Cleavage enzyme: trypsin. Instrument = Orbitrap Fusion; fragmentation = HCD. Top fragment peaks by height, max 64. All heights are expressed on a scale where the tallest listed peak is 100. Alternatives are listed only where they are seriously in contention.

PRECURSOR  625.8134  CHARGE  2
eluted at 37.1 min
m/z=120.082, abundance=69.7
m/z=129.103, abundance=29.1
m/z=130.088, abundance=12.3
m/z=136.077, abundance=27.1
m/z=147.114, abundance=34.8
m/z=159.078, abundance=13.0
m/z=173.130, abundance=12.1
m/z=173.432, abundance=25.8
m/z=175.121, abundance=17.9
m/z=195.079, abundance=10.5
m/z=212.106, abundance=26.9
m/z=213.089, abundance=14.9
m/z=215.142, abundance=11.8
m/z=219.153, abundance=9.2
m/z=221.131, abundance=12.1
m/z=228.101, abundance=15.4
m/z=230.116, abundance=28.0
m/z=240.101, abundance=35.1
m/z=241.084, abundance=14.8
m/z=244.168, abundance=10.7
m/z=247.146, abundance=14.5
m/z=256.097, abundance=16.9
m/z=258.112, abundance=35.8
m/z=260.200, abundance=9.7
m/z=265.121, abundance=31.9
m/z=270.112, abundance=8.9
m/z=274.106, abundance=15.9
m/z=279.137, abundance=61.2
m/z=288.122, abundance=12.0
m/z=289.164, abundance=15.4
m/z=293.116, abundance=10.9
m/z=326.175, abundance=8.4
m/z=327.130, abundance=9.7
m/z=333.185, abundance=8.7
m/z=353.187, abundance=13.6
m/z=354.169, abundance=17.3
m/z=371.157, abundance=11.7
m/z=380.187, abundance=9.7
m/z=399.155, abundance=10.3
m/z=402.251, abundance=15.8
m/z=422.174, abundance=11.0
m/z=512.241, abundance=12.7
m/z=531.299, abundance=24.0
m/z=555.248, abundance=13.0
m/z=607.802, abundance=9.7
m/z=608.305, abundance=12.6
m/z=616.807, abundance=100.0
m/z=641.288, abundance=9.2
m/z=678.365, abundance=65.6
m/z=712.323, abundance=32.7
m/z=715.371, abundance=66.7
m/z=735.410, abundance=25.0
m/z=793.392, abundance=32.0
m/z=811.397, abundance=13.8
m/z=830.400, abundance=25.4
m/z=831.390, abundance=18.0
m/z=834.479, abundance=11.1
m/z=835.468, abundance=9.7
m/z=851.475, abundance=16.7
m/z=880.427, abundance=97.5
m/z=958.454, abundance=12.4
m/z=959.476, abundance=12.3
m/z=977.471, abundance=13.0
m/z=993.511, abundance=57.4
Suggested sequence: QEISDFEINR (almost certain)
Modifications: none
Chemical formula: C53H83N15O20
Theoretical neutral mass: 1249.5939 Da
Explained intensity: 44%
Bonds covered: 8 of 9
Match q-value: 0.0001
Order taken from the database: Q1-E2
Peaks accounted for:
m/z=120.082, abundance=69.7, label=imm(F)
m/z=129.103, abundance=29.1, label=?
m/z=130.088, abundance=12.3, label=?
m/z=136.077, abundance=27.1, label=?
m/z=147.114, abundance=34.8, label=?
m/z=159.078, abundance=13.0, label=?
m/z=173.130, abundance=12.1, label=?
m/z=173.432, abundance=25.8, label=?
m/z=175.121, abundance=17.9, label=y1
m/z=195.079, abundance=10.5, label=?
m/z=212.106, abundance=26.9, label=?
m/z=213.089, abundance=14.9, label=?
m/z=215.142, abundance=11.8, label=?
m/z=219.153, abundance=9.2, label=?
m/z=221.131, abundance=12.1, label=?
m/z=228.101, abundance=15.4, label=?
m/z=230.116, abundance=28.0, label=a2
m/z=240.101, abundance=35.1, label=b2-H2O
m/z=241.084, abundance=14.8, label=b2-NH3
m/z=244.168, abundance=10.7, label=?
m/z=247.146, abundance=14.5, label=?
m/z=256.097, abundance=16.9, label=?
m/z=258.112, abundance=35.8, label=b2
m/z=260.200, abundance=9.7, label=?
m/z=265.121, abundance=31.9, label=?
m/z=270.112, abundance=8.9, label=?
m/z=274.106, abundance=15.9, label=?
m/z=279.137, abundance=61.2, label=?
m/z=288.122, abundance=12.0, label=?
m/z=289.164, abundance=15.4, label=y2
m/z=293.116, abundance=10.9, label=?
m/z=326.175, abundance=8.4, label=?
m/z=327.130, abundance=9.7, label=?
m/z=333.185, abundance=8.7, label=?
m/z=353.187, abundance=13.6, label=b3-H2O
m/z=354.169, abundance=17.3, label=b3-NH3
m/z=371.157, abundance=11.7, label=?
m/z=380.187, abundance=9.7, label=?
m/z=399.155, abundance=10.3, label=?
m/z=402.251, abundance=15.8, label=y3
m/z=422.174, abundance=11.0, label=?
m/z=512.241, abundance=12.7, label=?
m/z=531.299, abundance=24.0, label=y4
m/z=555.248, abundance=13.0, label=b5-H2O
m/z=607.802, abundance=9.7, label=?
m/z=608.305, abundance=12.6, label=?
m/z=616.807, abundance=100.0, label=parent-H2O^2
m/z=641.288, abundance=9.2, label=?
m/z=678.365, abundance=65.6, label=y5
m/z=712.323, abundance=32.7, label=?
m/z=715.371, abundance=66.7, label=?
m/z=735.410, abundance=25.0, label=?
m/z=793.392, abundance=32.0, label=y6
m/z=811.397, abundance=13.8, label=?
m/z=830.400, abundance=25.4, label=?
m/z=831.390, abundance=18.0, label=?
m/z=834.479, abundance=11.1, label=?
m/z=835.468, abundance=9.7, label=?
m/z=851.475, abundance=16.7, label=?
m/z=880.427, abundance=97.5, label=y7
m/z=958.454, abundance=12.4, label=?
m/z=959.476, abundance=12.3, label=?
m/z=977.471, abundance=13.0, label=?
m/z=993.511, abundance=57.4, label=y8